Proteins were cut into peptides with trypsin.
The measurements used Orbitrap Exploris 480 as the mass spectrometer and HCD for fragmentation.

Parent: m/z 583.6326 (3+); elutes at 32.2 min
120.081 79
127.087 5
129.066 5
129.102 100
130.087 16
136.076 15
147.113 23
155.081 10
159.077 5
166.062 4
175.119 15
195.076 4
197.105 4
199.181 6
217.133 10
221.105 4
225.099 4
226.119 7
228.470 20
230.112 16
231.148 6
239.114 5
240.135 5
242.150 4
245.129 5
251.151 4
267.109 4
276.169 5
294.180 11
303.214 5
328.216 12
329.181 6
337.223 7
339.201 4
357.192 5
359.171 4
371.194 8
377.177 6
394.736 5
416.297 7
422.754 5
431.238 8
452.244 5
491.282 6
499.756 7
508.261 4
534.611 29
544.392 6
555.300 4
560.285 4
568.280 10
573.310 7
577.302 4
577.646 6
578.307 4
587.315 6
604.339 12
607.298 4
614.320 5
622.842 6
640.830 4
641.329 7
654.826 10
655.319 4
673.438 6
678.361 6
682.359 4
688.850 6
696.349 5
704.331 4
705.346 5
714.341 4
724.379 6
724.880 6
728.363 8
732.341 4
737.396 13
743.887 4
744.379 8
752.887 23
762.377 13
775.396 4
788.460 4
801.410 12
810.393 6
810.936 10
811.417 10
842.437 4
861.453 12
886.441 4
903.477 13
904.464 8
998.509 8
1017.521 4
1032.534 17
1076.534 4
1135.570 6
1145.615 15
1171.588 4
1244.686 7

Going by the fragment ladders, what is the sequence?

The precursor ion at m/z 583.6326 carries charge 3+, so its neutral mass is 1747.876 Da.

In the y series, reading runs from the C-terminus and begins at water plus a proton (19.018):
y1 147.113: +128.095 = K
y2 294.180: +147.067 = F
y3 431.238: +137.058 = H
y4 560.285: +129.047 = E
y6 762.377: +202.092 = tentatively A + M, or C + V, or T + T, order unknown
y7 861.453: +99.076 = V
y8 998.509: +137.056 = H
y9 1135.570: +137.061 = H
Delta mass, final y ion to intact peptide (MH+): 613.31 = a gap, left open

Here is the b series, read from the N-terminus and starting from a proton (1.007):
b2 245.129: +244.122 = tentatively F + P, or L/I + M, order unknown
b ion 614.320: +369.191 = a gap, left open

Result: [244.122 Da][369.191 Da]HHV[202.092 Da]EHFK, incomplete where a mass is shown.

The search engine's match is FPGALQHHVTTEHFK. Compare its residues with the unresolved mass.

FP weighs 244.121, for the gap of 244.122.
GALQ weighs 369.201, for the gap of 369.191.
TT weighs 202.095, for the gap of 202.092.
Total: 1747.879 Da calculated, 1747.876 Da from the precursor.

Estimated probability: 0.99
Explained peaks:
| m/z | ion |
|---|---|
| 120.081 | immonium F |
| 129.102 | y1-H2O |
| 130.087 | y1-NH3 |
| 147.113 | y1 |
| 217.133 | a2 |
| 226.119 | int(PGA) |
| 242.150 | int(GAL) |
| 245.129 | b2 |
| 276.169 | y2-H2O |
| 294.180 | y2 |
| 339.201 | int(PGAL) |
| 431.238 | y3 |
| 499.756 | y8++ |
| 534.611 | y14+++ |
| 560.285 | y4 |
| 568.280 | y9++ |
| 614.320 | b6 |
| 688.850 | y11++ |
| 724.379 | y12++ |
| 724.880 | y12++ iso1 |
| 728.363 | b13++ |
| 743.887 | y13-H2O++ |
| 744.379 | y6-H2O |
| 752.887 | y13++ |
| 762.377 | y6 |
| 801.410 | y14++ |
| 861.453 | y7 |
| 998.509 | y8 |
| 1135.570 | y9 |
| 1171.588 | b11-H2O |